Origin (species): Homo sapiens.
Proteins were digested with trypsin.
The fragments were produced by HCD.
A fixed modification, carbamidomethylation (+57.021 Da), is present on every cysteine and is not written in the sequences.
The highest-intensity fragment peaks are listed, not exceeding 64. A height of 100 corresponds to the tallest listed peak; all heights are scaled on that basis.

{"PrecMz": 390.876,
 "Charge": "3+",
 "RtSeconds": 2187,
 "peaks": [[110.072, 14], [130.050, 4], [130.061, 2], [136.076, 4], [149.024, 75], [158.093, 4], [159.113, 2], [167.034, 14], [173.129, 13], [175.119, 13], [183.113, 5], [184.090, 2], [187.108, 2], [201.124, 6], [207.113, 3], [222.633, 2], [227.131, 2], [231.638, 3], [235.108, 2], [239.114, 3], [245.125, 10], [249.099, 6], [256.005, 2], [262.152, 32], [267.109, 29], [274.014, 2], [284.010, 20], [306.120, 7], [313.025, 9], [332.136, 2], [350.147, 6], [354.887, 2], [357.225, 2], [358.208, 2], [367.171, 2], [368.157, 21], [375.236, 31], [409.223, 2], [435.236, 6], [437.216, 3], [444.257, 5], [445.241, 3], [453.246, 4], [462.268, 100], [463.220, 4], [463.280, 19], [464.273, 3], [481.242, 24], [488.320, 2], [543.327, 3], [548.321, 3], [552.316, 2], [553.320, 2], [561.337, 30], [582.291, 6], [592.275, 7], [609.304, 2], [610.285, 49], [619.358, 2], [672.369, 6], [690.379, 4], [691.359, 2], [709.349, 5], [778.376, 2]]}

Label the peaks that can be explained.
110.072: imm. H
158.093: y1-NH3
159.113: int VS-CO
173.129: int SL-CO
175.119: y1
183.113: int SL-H2O
187.108: int VS
201.124: int SL
222.633: y4-H2O++
231.638: y4++
239.114: a2
245.125: y2-NH3
249.099: b2-H2O
262.152: y2
267.109: b2
350.147: b3-H2O
357.225: y3-H2O
358.208: y3-NH3
368.157: b3
375.236: y3
444.257: y4-H2O
445.241: y4-NH3
453.246: a4
462.268: y4
481.242: b4
543.327: y5-H2O
561.337: y5
582.291: a5
592.275: b5-H2O
610.285: b5
672.369: y6-H2O
690.379: y6
709.349: b6
778.376: b7-H2O

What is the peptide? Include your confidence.
HQ[Deamidated]TLEVSLSR (99%)

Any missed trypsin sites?
There are none.

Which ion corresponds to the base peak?
The signal at m/z 462.268 is annotated y4: the last 4 residues (SLSR), charge 1+.

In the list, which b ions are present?
b2, b3, b4, b5 and b6.